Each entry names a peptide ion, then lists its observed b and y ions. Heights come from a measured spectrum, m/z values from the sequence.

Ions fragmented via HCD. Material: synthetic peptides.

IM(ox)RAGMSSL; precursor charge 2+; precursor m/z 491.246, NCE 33
132.102;1.00 (y1)
219.134;0.90 (y2)
261.127;0.03 (b2)
273.147;0.07 (b5^2+)
306.166;0.08 (y3)
338.667;0.09 (b6^2+)
382.183;0.11 (b7^2+)
417.228;0.13 (b3)
425.699;0.04 (b8^2+)
488.265;0.08 (b4)
545.286;0.31 (b5)
676.327;0.83 (b6)
721.366;0.40 (y7)
763.359;0.67 (b7)
850.391;0.53 (b8)
868.402;0.40 (y8)

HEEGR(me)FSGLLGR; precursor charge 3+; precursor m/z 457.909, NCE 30
175.119;0.04 (y1)
232.140;0.01 (y2)
267.109;0.10 (b2)
312.148;0.01 (b5^2+)
345.224;0.02 (y3)
488.788;0.18 (y9^2+)
514.251;0.03 (b9^2+)
515.330;0.04 (y5)
553.309;0.50 (y10^2+)
570.793;0.02 (b10^2+)
602.362;0.05 (y6)
617.831;1.00 (y11^2+)
749.430;0.04 (y7)

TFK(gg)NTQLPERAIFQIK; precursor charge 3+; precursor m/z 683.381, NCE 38
147.113;1.00 (y1)
249.123;0.20 (b2)
260.197;0.47 (y2)
268.166;0.04 (y4^2+)
388.255;0.06 (y3)
491.261;0.40 (b3)
535.324;0.20 (y4)
551.324;0.36 (y9^2+)
607.866;0.13 (y10^2+)
671.896;0.11 (y11^2+)
722.420;0.32 (y12^2+)
779.441;0.43 (y13^2+)
834.410;0.05 (b6)
875.546;0.06 (y7)
900.510;0.23 (y14^2+)
1101.641;0.97 (y9)
1214.726;0.23 (y10)
1342.784;0.09 (y11)
1443.832;0.14 (y12)
1513.812;0.05 (b12)

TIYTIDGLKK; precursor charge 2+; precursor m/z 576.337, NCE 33
147.113;0.07 (y1)
215.139;0.75 (b2)
275.208;0.17 (y2)
337.216;0.01 (y6^2+)
378.202;0.06 (b3)
387.740;0.02 (y7^2+)
388.292;0.03 (y3)
445.313;0.29 (y4)
469.271;0.24 (y8^2+)
479.250;0.02 (b4)
525.813;0.03 (y9^2+)
560.340;0.17 (y5)
673.424;0.19 (y6)
774.472;0.35 (y7)
937.535;1.00 (y8)

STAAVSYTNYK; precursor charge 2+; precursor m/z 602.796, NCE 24
147.113;0.07 (y1)
189.087;0.24 (b2)
260.124;0.13 (b3)
310.176;0.05 (y2)
331.161;0.40 (b4)
424.219;0.07 (y3)
430.230;0.26 (b5)
437.719;0.04 (y7^2+)
508.756;0.10 (y9^2+)
517.262;0.04 (b6)
525.267;0.13 (y4)
559.280;0.04 (y10^2+)
688.330;0.16 (y5)
775.362;1.00 (y6)
781.373;0.03 (b8)
874.430;0.60 (y7)
945.468;0.32 (y8)
1016.505;0.36 (y9)

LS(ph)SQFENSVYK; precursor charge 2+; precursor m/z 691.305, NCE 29
147.113;0.20 (y1)
281.090;0.14 (b2)
310.176;0.45 (y2)
409.245;0.11 (y3)
496.277;0.14 (y4)
507.748;0.04 (y8^2+)
610.320;0.33 (y5)
739.362;0.49 (y6)
772.291;0.12 (b6)
886.430;1.00 (y7)
1014.489;0.20 (y8)
1101.521;0.22 (y9)
1268.520;0.05 (y10)

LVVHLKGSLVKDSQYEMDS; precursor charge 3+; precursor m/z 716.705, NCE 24
106.050;0.10 (y1)
213.160;0.10 (b2)
221.077;0.50 (y2)
352.117;0.20 (y3)
752.946;0.30 (b14^2+)
834.478;0.40 (b15^2+)
898.999;1.00 (b16^2+)
964.519;0.60 (b17^2+)
1022.033;0.30 (b18^2+)

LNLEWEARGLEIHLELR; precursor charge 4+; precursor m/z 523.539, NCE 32
175.119;0.08 (y1)
228.134;0.74 (b2)
288.203;0.22 (y2)
334.198;0.40 (y5^2+)
341.218;0.05 (b3)
390.740;0.36 (y6^2+)
417.246;0.15 (y3)
436.258;0.14 (y11^3+)
455.261;0.03 (y7^2+)
470.261;0.02 (b4)
479.272;0.12 (y12^3+)
530.330;0.49 (y4)
540.314;0.03 (y9^2+)
541.298;0.94 (y13^3+)
584.313;0.55 (y14^3+)
618.365;0.03 (y10^2+)
622.007;1.00 (y15^3+)
653.883;0.25 (y11^2+)
656.340;0.03 (b5)
660.022;0.32 (y16^3+)
667.389;0.27 (y5)
718.404;0.27 (y12^2+)
780.473;0.06 (y6)
785.383;0.01 (b6)
811.444;0.83 (y13^2+)
875.965;0.60 (y14^2+)
909.515;0.03 (y7)
932.507;0.03 (y15^2+)
1079.621;0.01 (y9)
1311.669;0.02 (b11)

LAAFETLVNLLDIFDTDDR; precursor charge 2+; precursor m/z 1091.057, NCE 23
175.119;0.03 (y1)
185.128;0.02 (b2)
256.166;0.11 (b3)
290.146;0.12 (y2)
403.234;0.09 (b4)
405.173;0.15 (y3)
506.221;0.22 (y4)
532.277;0.18 (b5)
621.247;0.56 (y5)
633.324;0.27 (b6)
746.408;0.50 (b7)
768.316;0.91 (y6)
845.477;0.57 (b8)
881.400;0.32 (y7)
959.520;0.23 (b9)
963.478;0.09 (y16^2+)
996.427;1.00 (y8)
998.997;0.06 (y17^2+)
1072.604;0.49 (b10)
1109.511;0.74 (y9)
1185.688;0.23 (b11)
1222.595;0.28 (y10)
1300.715;0.16 (b12)
1336.638;0.98 (y11)
1413.799;0.15 (b13)
1435.706;0.56 (y12)
1548.790;0.14 (y13)
1560.867;0.06 (b14)
1649.838;0.13 (y14)

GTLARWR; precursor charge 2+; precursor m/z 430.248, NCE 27
159.076;0.51 (b2)
175.119;1.00 (y1)
272.160;0.12 (b3)
294.672;0.10 (y4^2+)
343.198;0.37 (b4)
351.214;0.44 (y5^2+)
361.198;0.59 (y2)
401.738;0.20 (y6^2+)
499.299;0.66 (b5)
517.299;0.15 (y3)
588.336;0.17 (y4)
685.378;0.80 (b6)
701.421;0.17 (y5)

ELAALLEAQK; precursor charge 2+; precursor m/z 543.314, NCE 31
147.113;0.11 (y1)
243.134;0.47 (b2)
275.171;0.15 (y2)
294.671;0.01 (y5^2+)
314.171;0.23 (b3)
346.208;0.38 (y3)
351.213;0.06 (y6^2+)
385.208;0.12 (b4)
386.732;0.01 (y7^2+)
475.251;0.48 (y4)
498.292;0.10 (b5)
588.335;1.00 (y5)
701.419;0.78 (y6)
772.456;0.56 (y7)
843.493;0.79 (y8)
956.578;0.02 (y9)

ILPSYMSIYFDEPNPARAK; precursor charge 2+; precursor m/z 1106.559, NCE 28
227.175;0.03 (b2)
542.341;0.03 (y5)
705.364;0.03 (b6)
753.437;0.08 (y7)
792.396;0.02 (b7)
882.479;0.11 (y8)
901.433;0.03 (y15^2+)
905.480;0.02 (b8)
993.475;1.00 (y17^2+)
997.506;0.04 (y9)
1050.017;0.07 (y18^2+)
1144.575;0.08 (y10)
1307.638;0.15 (y11)
1420.722;0.02 (y12)
1507.754;0.05 (y13)
1638.794;0.02 (y14)

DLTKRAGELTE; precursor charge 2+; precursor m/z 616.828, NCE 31
148.060;0.37 (y1)
229.118;0.44 (b2)
249.108;1.00 (y2)
330.166;0.12 (b3)
343.203;0.01 (b6^2+)
362.192;0.09 (y3)
436.235;0.19 (b8^2+)
452.248;0.08 (y8^2+)
492.777;0.43 (b9^2+)
502.772;0.46 (y9^2+)
543.301;0.62 (b10^2+)
548.256;0.01 (y5)
559.314;0.42 (y10^2+)
614.362;0.11 (b5)
619.293;0.03 (y6)
685.399;0.06 (b6)
742.421;0.05 (b7)
775.394;0.14 (y7)
871.463;0.28 (b8)
903.489;0.15 (y8)
984.547;0.33 (b9)
1004.537;0.26 (y9)
1085.595;0.06 (b10)

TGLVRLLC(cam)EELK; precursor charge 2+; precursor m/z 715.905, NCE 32
147.113;0.58 (y1)
159.076;0.05 (b2)
260.197;0.63 (y2)
272.160;0.15 (b3)
371.229;0.14 (b4)
389.239;0.10 (y3)
457.268;0.05 (b8^2+)
518.282;0.06 (y4)
521.789;0.11 (b9^2+)
527.330;0.11 (b5)
580.329;0.02 (y9^2+)
586.311;0.11 (b10^2+)
636.871;0.03 (y10^2+)
640.414;0.08 (b6)
642.853;0.02 (b11^2+)
665.382;0.04 (y11^2+)
678.313;0.14 (y5)
753.498;0.28 (b7)
791.397;0.05 (y6)
904.481;0.07 (y7)
913.529;0.13 (b8)
1042.571;0.33 (b9)
1060.582;0.05 (y8)
1159.650;0.03 (y9)
1171.614;1.00 (b10)
1284.698;0.34 (b11)